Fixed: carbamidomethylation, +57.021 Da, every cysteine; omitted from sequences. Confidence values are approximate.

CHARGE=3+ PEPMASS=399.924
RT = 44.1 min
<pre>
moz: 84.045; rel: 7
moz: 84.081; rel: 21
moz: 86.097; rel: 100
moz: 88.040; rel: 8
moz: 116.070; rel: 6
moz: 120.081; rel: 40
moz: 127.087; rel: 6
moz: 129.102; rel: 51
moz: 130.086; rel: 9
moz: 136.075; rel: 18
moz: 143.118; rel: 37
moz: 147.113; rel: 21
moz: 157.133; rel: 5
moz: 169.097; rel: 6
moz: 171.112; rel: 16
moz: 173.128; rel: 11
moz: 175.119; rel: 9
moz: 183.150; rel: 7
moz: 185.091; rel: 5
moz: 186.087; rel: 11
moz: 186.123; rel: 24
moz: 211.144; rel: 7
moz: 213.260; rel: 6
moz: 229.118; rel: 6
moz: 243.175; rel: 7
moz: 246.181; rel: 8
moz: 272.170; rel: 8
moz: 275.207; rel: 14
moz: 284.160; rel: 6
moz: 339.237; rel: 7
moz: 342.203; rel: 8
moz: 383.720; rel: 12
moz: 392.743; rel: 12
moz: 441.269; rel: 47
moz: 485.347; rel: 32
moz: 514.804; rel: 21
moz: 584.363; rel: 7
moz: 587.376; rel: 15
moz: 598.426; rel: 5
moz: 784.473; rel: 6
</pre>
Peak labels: 147.113 y1 +K, 275.207 y2 +K, 485.347 y4 +PL, 243.175 y4++, 598.426 y5 +L, 171.112 b2 +LG, 129.102 y1-H2O, 130.086 y1-NH3, 143.118 a2, 339.237 internal-PLK, 84.045 imm(Q-NH3), 84.081 imm(K-NH3), 86.097 imm(L/I)
Top candidate: LGQTSLLPLKK [99%]
Mods: none
Chemical formula: C55H100N14O15
Share of listed intensity explained: 50%
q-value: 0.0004
Neutral mass: 1196.750 Da
Order taken from the database: L1-G2, Q3-L6, P8-L9

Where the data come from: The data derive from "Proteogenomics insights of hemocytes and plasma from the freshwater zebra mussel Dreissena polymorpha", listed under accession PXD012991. Source species: Dreissena polymorpha. Proteins were subjected to digestion with trypsin. The instrument used was Q Exactive.